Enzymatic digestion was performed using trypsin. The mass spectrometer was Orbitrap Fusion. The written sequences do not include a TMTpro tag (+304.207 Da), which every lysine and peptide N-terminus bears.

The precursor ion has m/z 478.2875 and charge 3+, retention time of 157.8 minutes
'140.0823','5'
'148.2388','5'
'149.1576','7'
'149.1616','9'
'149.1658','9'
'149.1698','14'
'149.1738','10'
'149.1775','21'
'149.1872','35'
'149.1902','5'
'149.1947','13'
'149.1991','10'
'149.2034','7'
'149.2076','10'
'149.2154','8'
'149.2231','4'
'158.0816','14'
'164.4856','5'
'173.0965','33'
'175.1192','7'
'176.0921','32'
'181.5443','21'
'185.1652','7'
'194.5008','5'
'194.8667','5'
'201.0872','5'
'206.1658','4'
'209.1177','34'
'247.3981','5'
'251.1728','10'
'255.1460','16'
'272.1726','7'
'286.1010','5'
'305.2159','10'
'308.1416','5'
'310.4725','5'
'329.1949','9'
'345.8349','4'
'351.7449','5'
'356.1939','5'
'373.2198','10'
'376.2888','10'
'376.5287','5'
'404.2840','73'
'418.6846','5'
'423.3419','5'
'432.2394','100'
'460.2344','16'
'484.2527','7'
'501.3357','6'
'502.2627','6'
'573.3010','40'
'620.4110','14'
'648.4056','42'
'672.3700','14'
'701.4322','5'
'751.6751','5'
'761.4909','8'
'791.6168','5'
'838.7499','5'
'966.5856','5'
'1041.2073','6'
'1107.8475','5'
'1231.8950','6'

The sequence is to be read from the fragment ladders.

The precursor appears at m/z 478.2875 with charge 3+; its neutral mass is 1431.841 Da.

y series read C-terminus first; origin at water plus a proton (19.018):
y1 175.1192: +156.1014 = R
y2 272.1726: +97.0534 = P
y3 373.2198: +101.0472 = T
y4 502.2627: +129.0429 = E
y5 573.3010: +71.0383 = A
y6 672.3700: +99.0690 = V
Step from the last y ion to MH+: 760.48 = a stretch of undetermined residues

b series, read from the N-terminus, beginning at a proton (1.007):
b1 404.2840: +403.2767 = V with the terminal +304.21
b2 501.3357: +97.0517 = P
b3 648.4056: +147.0699 = F
b4 761.4909: +113.0853 = L/I

The matched peptide reads VPFLVAETPR and has a calculated mass of 1431.841 Da. Telling L from I takes more than these masses.

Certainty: near certain
Peaks accounted for: 175.1192 (y1) | 255.1460 (y2-17) | 272.1726 (y2) | 305.2159 (intact tag) | 356.1939 (y3-17) | 373.2198 (y3) | 376.2888 (a1) | 404.2840 (b1) | 484.2527 (y4-18) | 501.3357 (b2) | 502.2627 (y4) | 573.3010 (y5) | 620.4110 (a3) | 648.4056 (b3) | 672.3700 (y6) | 761.4909 (b4)